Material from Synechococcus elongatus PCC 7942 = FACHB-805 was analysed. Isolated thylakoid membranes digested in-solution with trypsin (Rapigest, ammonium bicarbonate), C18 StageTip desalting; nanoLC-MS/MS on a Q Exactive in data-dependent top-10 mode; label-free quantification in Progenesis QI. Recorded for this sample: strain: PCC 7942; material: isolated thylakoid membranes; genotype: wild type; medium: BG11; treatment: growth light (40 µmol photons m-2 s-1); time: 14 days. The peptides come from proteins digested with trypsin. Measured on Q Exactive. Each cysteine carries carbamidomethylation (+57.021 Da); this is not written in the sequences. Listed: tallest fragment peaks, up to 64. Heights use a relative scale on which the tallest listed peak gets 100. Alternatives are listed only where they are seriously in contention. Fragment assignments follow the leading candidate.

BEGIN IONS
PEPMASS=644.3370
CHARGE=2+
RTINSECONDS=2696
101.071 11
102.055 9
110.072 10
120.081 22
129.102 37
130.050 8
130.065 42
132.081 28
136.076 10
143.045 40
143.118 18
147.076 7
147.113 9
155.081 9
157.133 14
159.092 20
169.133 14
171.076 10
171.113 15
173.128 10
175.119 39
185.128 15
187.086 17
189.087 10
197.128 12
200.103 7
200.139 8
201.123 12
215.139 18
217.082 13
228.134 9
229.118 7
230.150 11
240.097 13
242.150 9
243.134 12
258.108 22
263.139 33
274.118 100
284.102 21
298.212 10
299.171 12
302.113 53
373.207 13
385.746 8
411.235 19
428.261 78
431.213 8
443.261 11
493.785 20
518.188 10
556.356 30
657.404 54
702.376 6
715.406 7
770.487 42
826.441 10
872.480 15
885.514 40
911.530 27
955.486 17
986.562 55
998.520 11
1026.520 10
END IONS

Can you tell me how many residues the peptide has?
The peptide has 11 residues.

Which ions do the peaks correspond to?
175.119 y_1 +R | 428.261 y_4 +PGV | 556.356 y_5 +K | 657.404 y_6 +T | 770.487 y_7 +L | 385.746 y_7^2 | 885.514 y_8 +D | 443.261 y_8^2 | 986.562 y_9 +T | 493.785 y_9^2 | 302.113 b_2 +DW | 518.188 b_4 +TD | 411.235 y_4-NH3 | 284.102 b_2-H2O | 274.118 a_2 | 155.081 int. PG | 189.087 int. TD-CO | 197.128 int. LT-H2O | 201.123 int. DL-CO | 215.139 int. LT | 217.082 int. TD | 229.118 int. DL | 230.150 int. TK | 431.213 int. TDLT | 159.092 immonium W

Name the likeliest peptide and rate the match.
DWTDLTKPGVR (secure, 99%)